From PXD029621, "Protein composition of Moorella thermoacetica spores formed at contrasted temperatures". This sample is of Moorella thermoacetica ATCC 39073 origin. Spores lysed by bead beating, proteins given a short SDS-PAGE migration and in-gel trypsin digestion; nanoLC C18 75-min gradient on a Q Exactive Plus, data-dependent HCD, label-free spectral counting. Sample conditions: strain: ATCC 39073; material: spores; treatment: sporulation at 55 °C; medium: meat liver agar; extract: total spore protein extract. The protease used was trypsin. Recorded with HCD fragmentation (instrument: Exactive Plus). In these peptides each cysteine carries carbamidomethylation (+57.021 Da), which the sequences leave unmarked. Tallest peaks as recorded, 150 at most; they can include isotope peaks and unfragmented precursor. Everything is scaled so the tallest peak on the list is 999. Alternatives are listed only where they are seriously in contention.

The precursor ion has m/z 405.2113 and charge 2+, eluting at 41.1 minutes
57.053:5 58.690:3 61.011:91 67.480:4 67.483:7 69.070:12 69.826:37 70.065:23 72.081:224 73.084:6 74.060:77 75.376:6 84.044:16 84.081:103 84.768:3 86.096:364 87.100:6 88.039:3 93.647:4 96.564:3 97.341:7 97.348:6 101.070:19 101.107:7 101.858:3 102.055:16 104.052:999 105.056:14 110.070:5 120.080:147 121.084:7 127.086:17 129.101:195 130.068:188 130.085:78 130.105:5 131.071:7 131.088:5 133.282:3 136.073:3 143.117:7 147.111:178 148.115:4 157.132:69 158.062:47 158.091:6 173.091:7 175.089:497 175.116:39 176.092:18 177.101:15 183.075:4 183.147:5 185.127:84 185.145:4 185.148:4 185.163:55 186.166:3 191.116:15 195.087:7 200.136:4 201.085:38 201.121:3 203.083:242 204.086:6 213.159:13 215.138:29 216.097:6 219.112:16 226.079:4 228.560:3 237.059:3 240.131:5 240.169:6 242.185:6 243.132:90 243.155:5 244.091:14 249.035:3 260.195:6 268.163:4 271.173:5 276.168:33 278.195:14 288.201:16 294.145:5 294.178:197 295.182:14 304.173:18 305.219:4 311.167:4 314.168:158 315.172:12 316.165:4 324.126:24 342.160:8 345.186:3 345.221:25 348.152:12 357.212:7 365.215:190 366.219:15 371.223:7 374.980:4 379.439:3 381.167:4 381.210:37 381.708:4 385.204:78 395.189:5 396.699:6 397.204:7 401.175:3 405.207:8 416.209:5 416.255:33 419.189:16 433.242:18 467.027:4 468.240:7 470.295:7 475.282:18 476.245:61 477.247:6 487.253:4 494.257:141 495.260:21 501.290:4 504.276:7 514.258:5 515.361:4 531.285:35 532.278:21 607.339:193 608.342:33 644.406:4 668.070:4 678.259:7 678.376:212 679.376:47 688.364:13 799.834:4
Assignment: MAIEAFK (good)
PTMs: none | Formula: C37H60N8O10S | Cleavages seen: 6 of 6 | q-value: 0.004 | Measured neutral mass: 808.408 Da
Assignments:
| m/z | ion |
|---|---|
| 84.044 | Imm-E-H2O |
| 84.081 | Imm-K-NH3 |
| 86.096 | Imm-L/I |
| 87.100 | Imm-L/I isotope |
| 101.107 | Imm-K |
| 102.055 | Imm-E |
| 104.052 | Imm-M |
| 105.056 | Imm-M isotope |
| 120.080 | Imm-F |
| 121.084 | Imm-F isotope |
| 129.101 | y1-H2O |
| 130.085 | y1-NH3 |
| 130.105 | y1-H2O isotope |
| 131.088 | y1-NH3 isotope |
| 147.111 | y1 |
| 148.115 | y1 isotope |
| 157.132 | internal AI-CO |
| 173.091 | internal EA-CO |
| 175.089 | a2 |
| 176.092 | a2 isotope |
| 183.075 | internal EA-H2O |
| 185.127 | internal AI |
| 191.116 | internal AF-CO |
| 201.085 | internal EA |
| 203.083 | b2 |
| 204.086 | b2 isotope |
| 215.138 | internal IE-CO |
| 219.112 | internal AF |
| 243.132 | internal IE |
| 276.168 | y2-H2O |
| 294.178 | y2 |
| 295.182 | y2 isotope |
| 304.173 | y5 2+ |
| 314.168 | internal AIE |
| 315.172 | internal AIE isotope |
| 316.165 | b3 |
| 348.152 | internal EAF |
| 365.215 | y3 |
| 366.219 | y3 isotope |
| 385.204 | internal AIEA |
| 396.699 | parent-NH3 2+ |
| 476.245 | y4-H2O |
| 477.247 | y4-H2O isotope |
| 494.257 | y4 |
| 495.260 | y4 isotope |
| 607.339 | y5 |
| 608.342 | y5 isotope |
| 678.376 | y6 |
| 679.376 | y6 isotope |